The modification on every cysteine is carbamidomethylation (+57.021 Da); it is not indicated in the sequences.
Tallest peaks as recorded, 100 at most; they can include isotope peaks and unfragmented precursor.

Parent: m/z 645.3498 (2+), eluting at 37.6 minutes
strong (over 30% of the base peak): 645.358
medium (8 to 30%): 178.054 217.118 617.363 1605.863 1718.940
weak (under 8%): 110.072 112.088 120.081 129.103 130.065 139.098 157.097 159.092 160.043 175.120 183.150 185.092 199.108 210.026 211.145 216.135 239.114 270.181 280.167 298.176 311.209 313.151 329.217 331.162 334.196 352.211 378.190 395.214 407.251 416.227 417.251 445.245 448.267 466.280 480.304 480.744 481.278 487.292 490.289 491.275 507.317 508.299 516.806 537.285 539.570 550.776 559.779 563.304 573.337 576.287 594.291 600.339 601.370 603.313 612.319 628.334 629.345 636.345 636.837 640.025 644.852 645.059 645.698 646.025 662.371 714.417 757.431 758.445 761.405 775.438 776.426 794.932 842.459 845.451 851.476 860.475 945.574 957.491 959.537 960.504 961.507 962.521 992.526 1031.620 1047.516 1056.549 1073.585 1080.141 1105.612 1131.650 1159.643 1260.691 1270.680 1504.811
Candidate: SPLFMGKVVNPT
Confidence: confident
Modifications: none
Monoisotopic mass: 1288.6849 Da
Precursor error: +0.1 ppm
Cleavages seen: 8 of 11
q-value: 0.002
Protein match: Alpha-1-antitrypsin (SERPINA1, P01009)
Species: Homo sapiens
Neutral mass: 1288.685 Da
Explained peaks:
217.118: y2
1073.585: b10
298.176: b3
185.092: b2
445.245: b4
157.097: a2
992.526: y9
845.451: y8
714.417: y7
959.537: b9
331.162: y3
120.081: imm(F)
280.167: b3-H2O
417.251: a4
860.475: b8
576.287: b5
1105.612: y10
761.405: b7
199.108: y2-H2O
842.459: b8-H2O
636.345: parent-H2O++
313.151: y3-H2O
636.837: parent-NH3++
1056.549: b10-NH3
270.181: a3

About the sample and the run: The analysed material came from Homo sapiens. Recorded for this sample: material: serum. Proteolytic digestion was not part of the sample preparation. Instrument: Q Exactive.